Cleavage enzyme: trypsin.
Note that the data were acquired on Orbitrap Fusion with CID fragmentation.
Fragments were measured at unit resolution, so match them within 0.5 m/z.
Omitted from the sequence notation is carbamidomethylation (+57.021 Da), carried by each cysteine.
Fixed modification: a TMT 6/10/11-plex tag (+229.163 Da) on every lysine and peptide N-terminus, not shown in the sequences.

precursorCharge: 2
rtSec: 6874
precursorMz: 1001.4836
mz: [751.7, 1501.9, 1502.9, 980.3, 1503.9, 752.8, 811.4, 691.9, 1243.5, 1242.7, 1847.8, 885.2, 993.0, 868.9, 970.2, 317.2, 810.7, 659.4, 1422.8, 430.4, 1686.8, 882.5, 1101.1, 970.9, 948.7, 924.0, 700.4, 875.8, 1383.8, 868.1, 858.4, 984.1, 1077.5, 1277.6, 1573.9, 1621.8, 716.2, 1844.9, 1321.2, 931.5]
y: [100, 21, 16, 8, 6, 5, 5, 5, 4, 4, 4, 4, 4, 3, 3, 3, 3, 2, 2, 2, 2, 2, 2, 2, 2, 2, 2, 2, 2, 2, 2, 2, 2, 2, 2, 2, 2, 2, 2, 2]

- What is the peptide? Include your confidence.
  SITQTYGFYTECFR
Est. probability: 0.99
Alternative assignments: none close

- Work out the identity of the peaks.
  317.2 [b(1)]; 430.4 [b(2)]; 659.4 [b(4)]; 1242.7 [y(9)]

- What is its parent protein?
  Serine/threonine-protein phosphatase (PAPYR_7996, A0ABQ8UG76), residues 115 to 128.

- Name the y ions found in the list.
  y9.

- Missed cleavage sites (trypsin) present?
  No, none.